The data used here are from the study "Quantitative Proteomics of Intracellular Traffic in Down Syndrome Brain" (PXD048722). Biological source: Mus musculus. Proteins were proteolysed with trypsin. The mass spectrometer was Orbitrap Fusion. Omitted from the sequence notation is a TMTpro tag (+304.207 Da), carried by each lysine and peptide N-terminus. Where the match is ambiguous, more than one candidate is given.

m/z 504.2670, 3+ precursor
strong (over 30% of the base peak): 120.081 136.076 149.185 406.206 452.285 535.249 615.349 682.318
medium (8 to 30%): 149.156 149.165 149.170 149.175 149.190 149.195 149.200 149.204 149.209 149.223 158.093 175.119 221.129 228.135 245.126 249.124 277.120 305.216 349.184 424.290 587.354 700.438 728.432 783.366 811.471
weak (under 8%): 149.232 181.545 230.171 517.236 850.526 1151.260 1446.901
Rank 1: FYLTFEGSSR
Est. probability: 99%
Modified residues: only the fixed ones; Formula: C64[13C]7H104N14[15N]2O20; Measured neutral mass: 1509.779 Da
Fragment matches:
* 175.119 = y1
* 349.184 = y3
* 406.206 = y4
* 535.249 = y5
* 682.318 = y6
* 783.366 = y7
* 452.285 = b1
* 615.349 = b2
* 728.432 = b3
* 158.093 = y1-NH3
* 245.126 = y2-NH3
* 517.236 = y5-H2O
* 811.471 = b4-H2O
* 424.290 = a1
* 587.354 = a2
* 700.438 = a3
* 221.129 = TF-CO internal
* 249.124 = TF internal
* 277.120 = FE internal
* 120.081 = imm. F
* 136.076 = imm. Y
* 305.216 = tag ion